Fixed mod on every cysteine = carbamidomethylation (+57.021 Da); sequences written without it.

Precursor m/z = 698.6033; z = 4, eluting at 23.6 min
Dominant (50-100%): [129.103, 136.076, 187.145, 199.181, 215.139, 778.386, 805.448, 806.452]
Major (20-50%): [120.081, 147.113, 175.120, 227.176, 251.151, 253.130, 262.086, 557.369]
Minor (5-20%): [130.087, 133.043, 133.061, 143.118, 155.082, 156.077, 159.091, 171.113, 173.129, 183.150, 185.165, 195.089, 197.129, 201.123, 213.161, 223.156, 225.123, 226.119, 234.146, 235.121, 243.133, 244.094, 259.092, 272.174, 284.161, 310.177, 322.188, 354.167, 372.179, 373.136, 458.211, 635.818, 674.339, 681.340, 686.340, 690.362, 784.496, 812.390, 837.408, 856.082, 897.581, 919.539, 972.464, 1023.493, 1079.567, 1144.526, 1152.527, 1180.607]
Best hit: LILSLDKDTYEETGLQGHPSQFSGR, 90%
Modifications: none; Explained intensity: 29%; Bonds covered: 7 of 24; Protein's organism: Homo sapiens; Neutral mass: 2790.384 Da; Order taken from the database: L3-E12, G14-Q16, G17-H18, S20-G24
Peak identities: immonium Y = 136.076; a2 = 199.181; y7 = 778.386; b2 = 227.176; immonium F = 120.081; y1 = 175.120; y9 = 972.464; y12(2+) = 635.818; y13(2+) = 686.340; y6 = 681.340

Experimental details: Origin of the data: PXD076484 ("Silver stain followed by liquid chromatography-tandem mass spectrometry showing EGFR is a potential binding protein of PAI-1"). Sample source (organism): Homo sapiens. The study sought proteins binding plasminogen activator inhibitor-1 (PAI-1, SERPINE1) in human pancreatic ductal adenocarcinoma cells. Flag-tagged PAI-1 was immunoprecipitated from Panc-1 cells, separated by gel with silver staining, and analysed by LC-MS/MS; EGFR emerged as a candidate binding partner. Experimental condition: strain: Panc-1; material: pancreatic ductal adenocarcinoma cells; treatment: pull-down with bait Flag-PAI-1; extract: anti-Flag immunoprecipitate. Digested with trypsin. How were the spectra acquired? On Q Exactive Plus, using HCD.